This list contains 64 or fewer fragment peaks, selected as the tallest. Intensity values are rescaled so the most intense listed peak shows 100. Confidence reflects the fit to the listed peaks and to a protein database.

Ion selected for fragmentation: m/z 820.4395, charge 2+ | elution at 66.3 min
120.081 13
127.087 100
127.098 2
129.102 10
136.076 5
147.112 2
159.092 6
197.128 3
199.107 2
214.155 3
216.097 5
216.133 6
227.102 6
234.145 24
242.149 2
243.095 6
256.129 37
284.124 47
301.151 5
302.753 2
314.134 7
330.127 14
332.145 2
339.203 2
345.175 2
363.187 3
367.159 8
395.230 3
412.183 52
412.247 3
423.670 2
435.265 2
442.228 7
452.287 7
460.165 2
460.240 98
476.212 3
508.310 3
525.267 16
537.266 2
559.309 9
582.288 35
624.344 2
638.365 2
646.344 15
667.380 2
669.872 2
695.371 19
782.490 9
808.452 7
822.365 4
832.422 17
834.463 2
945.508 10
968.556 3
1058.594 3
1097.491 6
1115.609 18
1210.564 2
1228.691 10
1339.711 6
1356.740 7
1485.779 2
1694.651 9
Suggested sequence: [+57.0215]-PEQLGLLWSVPESK, probability 90%
PTMs: carbamidomethylation on the N-terminus
Molecular formula: C75H118N18O23
Theoretical neutral mass: 1638.8617 Da
Matched intensity: 82%
Bonds covered: 13 of 13
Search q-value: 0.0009
Protein match: Uncharacterized protein, isoform E (CG17041, B7YZE5)
Location: 2-15
Organism: Drosophila melanogaster
Observed mass: 1638.864 Da
Order not fixed by the main ion series: none
Annotated peaks:
y1 147.112
y2 234.145
y3 363.187
y4 460.240
y5 559.309
y6 646.344
y7 832.422
y8 945.508
y9 1058.594
y10 1115.609
y11 1228.691
y12 1356.740
y13 1485.779
b2 284.124
b3 412.183
b4 525.267
b5 582.288
b6 695.371
b7 808.452
y1-H2O 129.102
y2-H2O 216.133
y3-H2O 345.175
y4-H2O 442.228
y12-NH3 1339.711
y12-H2O²⁺ 669.872
a1 127.087
a2 256.129
a6 667.380
int. VP 197.128
int. PE-CO 199.107
int. QL-CO 214.155
int. PE 227.102
int. QL 242.149
int. PES 314.134
imm(W) 159.092

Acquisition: Material from Drosophila melanogaster was analysed. The peptides result from digestion with trypsin. Instrument = Q Exactive HF; fragmentation = HCD.